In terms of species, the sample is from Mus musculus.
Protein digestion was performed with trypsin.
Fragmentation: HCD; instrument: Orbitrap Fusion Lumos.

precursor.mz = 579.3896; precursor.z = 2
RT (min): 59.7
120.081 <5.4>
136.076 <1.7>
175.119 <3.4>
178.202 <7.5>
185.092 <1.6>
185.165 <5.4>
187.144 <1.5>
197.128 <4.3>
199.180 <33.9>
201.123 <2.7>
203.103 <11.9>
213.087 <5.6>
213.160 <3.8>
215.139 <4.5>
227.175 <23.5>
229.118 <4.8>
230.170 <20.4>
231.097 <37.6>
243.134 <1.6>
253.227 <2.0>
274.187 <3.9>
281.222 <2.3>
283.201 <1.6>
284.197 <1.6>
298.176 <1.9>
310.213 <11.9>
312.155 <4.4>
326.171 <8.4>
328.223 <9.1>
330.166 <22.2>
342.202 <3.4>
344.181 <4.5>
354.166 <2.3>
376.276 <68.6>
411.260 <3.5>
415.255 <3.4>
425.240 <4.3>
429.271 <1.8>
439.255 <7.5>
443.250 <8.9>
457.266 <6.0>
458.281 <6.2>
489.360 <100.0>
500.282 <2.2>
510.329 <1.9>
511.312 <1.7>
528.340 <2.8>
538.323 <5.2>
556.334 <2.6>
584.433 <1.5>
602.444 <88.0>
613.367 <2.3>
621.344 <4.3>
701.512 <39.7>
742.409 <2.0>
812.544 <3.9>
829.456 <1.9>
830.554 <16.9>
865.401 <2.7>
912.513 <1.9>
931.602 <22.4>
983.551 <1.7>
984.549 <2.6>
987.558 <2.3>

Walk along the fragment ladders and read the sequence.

Taking the precursor at m/z 579.3896 with its charge of 2+, we get a neutral mass of 1156.765 Da.

y ions read from the C-terminal end; the starting point is water plus a proton (19.018):
y1 376.276: +357.258 = K(+229.16)
y2 489.360: +113.084 = L/I
y3 602.444: +113.084 = L/I
y4 701.512: +99.068 = V
y5 830.554: +129.042 = E
y6 931.602: +101.048 = T
The gap from the last y ion to the whole peptide (MH+) is 226.17, which corresponds to a mass that would fit L/I + L/I

The b series is read from the N-terminus and starts from a proton (1.007):
b2 227.175: +226.168 = a mass that would fit L/I + L/I
b3 328.223: +101.048 = T
b4 457.266: +129.043 = E
b5 556.334: +99.068 = V
How far from the last b ion to MH+ minus water? 583.43 = an unassigned stretch

So far the sequence reads (226.168 Da)TEVLLK[TMT6plex], with masses in place of the unread parts. Each L may be isoleucine.

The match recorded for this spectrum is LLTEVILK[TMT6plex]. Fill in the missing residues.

The gap of 226.168 is LL, calculated 226.168.
The whole peptide comes to 1156.763 Da, against 1156.765 measured.

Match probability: 99%
Fragment assignments:
| m/z | ion |
|---|---|
| 376.276 | y1 |
| 489.360 | y2 |
| 602.444 | y3 |
| 701.512 | y4 |
| 830.554 | y5 |
| 931.602 | y6 |
| 227.175 | b2 |
| 328.223 | b3 |
| 457.266 | b4 |
| 556.334 | b5 |
| 584.433 | y3-H2O |
| 812.544 | y5-H2O |
| 310.213 | b3-H2O |
| 439.255 | b4-H2O |
| 538.323 | b5-H2O |
| 199.180 | a2 |
| 429.271 | a4 |
| 528.340 | a5 |
| 185.165 | int. VI-CO |
| 187.144 | int. LT-CO |
| 197.128 | int. LT-H2O |
| 201.123 | int. EV-CO |
| 203.103 | int. TE-CO |
| 213.087 | int. TE-H2O |
| 213.160 | int. VI |
| 215.139 | int. LT |
| 229.118 | int. EV |
| 231.097 | int. TE |
| 312.155 | int. TEV-H2O |
| 326.171 | int. LTE-H2O |
| 330.166 | int. TEV |
| 342.202 | int. EVI |
| 344.181 | int. LTE |
| 443.250 | int. LTEV |
| 230.170 | whole tag |